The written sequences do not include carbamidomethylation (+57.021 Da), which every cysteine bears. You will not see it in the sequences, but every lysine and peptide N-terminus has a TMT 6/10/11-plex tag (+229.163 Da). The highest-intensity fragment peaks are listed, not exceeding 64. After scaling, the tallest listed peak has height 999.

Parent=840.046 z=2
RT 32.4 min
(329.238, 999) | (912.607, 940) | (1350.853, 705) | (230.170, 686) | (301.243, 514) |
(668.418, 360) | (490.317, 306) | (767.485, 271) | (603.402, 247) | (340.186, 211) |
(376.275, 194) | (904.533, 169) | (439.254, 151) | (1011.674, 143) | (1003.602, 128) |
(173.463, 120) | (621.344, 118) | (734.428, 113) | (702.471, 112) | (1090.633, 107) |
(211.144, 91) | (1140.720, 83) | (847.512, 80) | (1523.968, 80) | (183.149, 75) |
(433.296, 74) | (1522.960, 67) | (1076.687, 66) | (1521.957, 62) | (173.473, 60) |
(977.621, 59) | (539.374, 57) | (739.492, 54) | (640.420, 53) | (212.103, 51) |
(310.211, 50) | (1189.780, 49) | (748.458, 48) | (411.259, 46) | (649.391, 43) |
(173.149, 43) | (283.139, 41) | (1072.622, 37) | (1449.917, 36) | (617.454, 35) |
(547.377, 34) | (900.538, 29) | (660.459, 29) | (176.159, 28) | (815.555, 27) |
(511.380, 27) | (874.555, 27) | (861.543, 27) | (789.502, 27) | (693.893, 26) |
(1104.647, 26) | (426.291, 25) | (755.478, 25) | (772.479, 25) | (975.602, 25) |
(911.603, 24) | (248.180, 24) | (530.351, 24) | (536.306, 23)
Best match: VPLEVPLVIGGK
Estimated confidence: 99%
Molecular formula: C74[13C]8H141N15[15N]2O19
Theoretical neutral mass: 1678.0799 Da
Share of listed intensity explained: 78%
Cleavages seen: 11 of 11
Taxon: Chaetomium thermophilum
Order taken from the database: none
Peaks accounted for: b1 329.238, y7 912.607, y11 1350.853, whole tag 230.170, a1 301.243, b4 668.418, y3 490.317, b5 767.485, y4 603.402, internal PLE 340.186, y1 376.275, internal PLEV 439.254, y8 1011.674, y5 702.471, internal PL 211.144, y9 1140.720, internal PL-CO 183.149, y2 433.296, b8 1076.687, b7 977.621, b3 539.374, a5 739.492, a4 640.420, internal VPL 310.211, b9 1189.780, internal PLEVPL 649.391, y6 815.555, a3 511.380, b2 426.291, internal PLEVP 536.306

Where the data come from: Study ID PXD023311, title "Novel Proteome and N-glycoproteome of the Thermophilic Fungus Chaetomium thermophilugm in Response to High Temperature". Sample source (organism): Thermochaetoides thermophila. The sample: strain: CGMCC 3.17990; material: mycelium; medium: CCM medium; time: 3 days growth; temperature: 30, 50 and 55 °C mixed in one TMT set; fraction: 3. Enzyme used for proteolysis: trypsin. Tandem mass spectra were obtained on Q Exactive Plus by means of HCD fragmentation.